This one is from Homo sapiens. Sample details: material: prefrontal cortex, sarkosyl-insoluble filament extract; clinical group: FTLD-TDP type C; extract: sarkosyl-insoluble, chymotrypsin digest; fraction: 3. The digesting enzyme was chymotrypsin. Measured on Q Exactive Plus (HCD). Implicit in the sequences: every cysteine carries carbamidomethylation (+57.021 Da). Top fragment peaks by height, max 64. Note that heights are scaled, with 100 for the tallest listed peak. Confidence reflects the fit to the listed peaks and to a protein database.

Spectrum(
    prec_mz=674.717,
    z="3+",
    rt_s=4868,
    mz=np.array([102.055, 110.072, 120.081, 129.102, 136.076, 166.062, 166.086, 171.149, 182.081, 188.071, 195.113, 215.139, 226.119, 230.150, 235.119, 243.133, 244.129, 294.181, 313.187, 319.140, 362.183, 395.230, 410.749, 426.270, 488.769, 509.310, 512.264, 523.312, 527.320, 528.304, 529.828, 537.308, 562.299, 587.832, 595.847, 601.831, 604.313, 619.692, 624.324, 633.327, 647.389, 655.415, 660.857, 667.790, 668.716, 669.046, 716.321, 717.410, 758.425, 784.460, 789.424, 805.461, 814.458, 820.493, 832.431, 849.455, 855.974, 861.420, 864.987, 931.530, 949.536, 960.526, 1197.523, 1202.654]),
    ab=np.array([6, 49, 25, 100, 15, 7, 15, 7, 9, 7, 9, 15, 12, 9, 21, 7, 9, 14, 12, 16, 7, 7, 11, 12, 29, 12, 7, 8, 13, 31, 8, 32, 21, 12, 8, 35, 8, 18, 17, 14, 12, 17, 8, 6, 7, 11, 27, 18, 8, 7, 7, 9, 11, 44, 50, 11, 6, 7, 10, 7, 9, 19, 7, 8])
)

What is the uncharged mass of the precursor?
The m/z less the proton mass (1.00728), all multiplied by 3, is 2021.129 Da.

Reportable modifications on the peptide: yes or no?
No, none to report.

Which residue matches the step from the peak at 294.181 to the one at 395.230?
Gap 101.049: threonine (T), residue mass 101.048.

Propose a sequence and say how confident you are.
AGVRGYLDKLEPSKITKF
Probability correct: 0.99

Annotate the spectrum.
166.086: y(1), 294.181: y(2), 395.230: y(3), 820.493: y(7), 410.749: y(7)++, 949.536: y(8), 717.410: b(7), 832.431: b(8), 960.526: b(9), 537.308: b(10)++, 1202.654: b(11), 601.831: b(11)++, 814.458: b(15)++, 864.987: b(16)++, 931.530: y(8)-H2O, 528.304: b(10)-H2O++, 805.461: b(15)-H2O++, 855.974: b(16)-H2O++, 668.716: parent-H2O+++, 669.046: parent-NH3+++, 215.139: int IT, 230.150: int TK, 243.133: int LE, 244.129: int DK, 313.187: int PSK, 426.270: int PSKI, 527.320: int PSKIT, 655.415: int PSKITK, 102.055: imm(E), 120.081: imm(F), 136.076: imm(Y)